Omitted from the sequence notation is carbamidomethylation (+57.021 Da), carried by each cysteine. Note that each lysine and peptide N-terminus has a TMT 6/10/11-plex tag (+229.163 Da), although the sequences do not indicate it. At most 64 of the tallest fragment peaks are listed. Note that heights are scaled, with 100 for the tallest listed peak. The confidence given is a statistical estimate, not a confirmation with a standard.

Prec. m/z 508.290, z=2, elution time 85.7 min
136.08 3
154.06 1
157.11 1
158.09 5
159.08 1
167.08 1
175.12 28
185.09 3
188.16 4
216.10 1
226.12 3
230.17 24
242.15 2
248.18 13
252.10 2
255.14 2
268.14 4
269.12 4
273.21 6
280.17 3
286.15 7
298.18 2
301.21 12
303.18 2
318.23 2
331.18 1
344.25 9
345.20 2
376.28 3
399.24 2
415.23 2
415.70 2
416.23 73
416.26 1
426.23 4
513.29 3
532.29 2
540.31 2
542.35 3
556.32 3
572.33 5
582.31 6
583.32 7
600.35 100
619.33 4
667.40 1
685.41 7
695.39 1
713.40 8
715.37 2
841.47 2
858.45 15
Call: ADPSLQR
Match confidence: 99%
Backbone bonds with an ion: 5 of 6
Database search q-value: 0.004
From protein: Keratin, type II cytoskeletal 7 (KRT7, P08729)
Organism: Homo sapiens
Precursor neutral mass: 1014.565 Da
Termini: one end was not made by the enzyme
Peak identities: 157.11 y1-H2O, 158.09 y1-NH3, 167.08 int. PS-H2O, 175.12 y1, 185.09 int. PS, 230.17 cleaved tag, 242.15 int. LQ, 273.21 a1, 280.17 int. PSL-H2O, 286.15 y2-NH3, 298.18 int. PSL, 301.21 b1, 303.18 y2, 399.24 y3-NH3, 416.23 b2, 426.23 int. PSLQ, 513.29 b3, 582.31 b4-H2O, 583.32 y5-NH3, 600.35 y5, 685.41 a5, 695.39 b5-H2O, 713.40 b5, 715.37 y6, 841.47 b6

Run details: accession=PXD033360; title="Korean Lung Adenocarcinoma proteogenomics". Taxon: Homo sapiens. The sample: material: lung tissue; clinical group: never-smoker lung adenocarcinoma without EGFR or ALK alteration; extract: tryptic peptides, high-pH reversed-phase fraction, global proteome; fraction: 20. Enzyme used for proteolysis: trypsin. These are HCD spectra acquired on Q Exactive.